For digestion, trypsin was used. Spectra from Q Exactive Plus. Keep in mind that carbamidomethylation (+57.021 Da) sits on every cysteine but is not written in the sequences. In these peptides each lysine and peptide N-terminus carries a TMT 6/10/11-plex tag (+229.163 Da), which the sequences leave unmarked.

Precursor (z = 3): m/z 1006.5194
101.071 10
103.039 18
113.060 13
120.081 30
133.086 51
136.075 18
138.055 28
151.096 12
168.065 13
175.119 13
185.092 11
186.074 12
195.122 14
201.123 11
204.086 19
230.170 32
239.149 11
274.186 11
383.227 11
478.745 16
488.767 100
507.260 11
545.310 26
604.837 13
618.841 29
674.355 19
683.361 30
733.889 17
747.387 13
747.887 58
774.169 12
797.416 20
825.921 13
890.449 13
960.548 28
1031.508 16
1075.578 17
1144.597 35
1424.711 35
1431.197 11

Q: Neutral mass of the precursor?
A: By the relation M = (m/z − 1.00728) × 3, M is 3016.536 Da.

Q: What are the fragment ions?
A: y1 = 175.119; y2 = 274.186; y8 = 960.548; y9 = 1075.578; y12 = 1424.711; b4++ = 488.767; b5++ = 545.310; b6++ = 618.841; b7++ = 683.361; b8++ = 747.887; b9++ = 797.416; b10++ = 825.921; b11++ = 890.449; b7-H2O++ = 674.355; Imm-Q = 101.071; Imm-F = 120.081; Imm-Y = 136.075; intact tag = 230.170

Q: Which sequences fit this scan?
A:
#1 KNCDLFEEVGEYDFQNALIVR [0.99]

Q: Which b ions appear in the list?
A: b4, b5, b6, b7, b8, b9, b10 and b11.

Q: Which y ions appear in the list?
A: y1, y2, y8, y9 and y12.

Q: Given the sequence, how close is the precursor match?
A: That is an error of -0.2 ppm, since the calculated m/z is 1006.5196.

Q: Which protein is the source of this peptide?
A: Albumin (ALB, P35747), residues 413 to 433.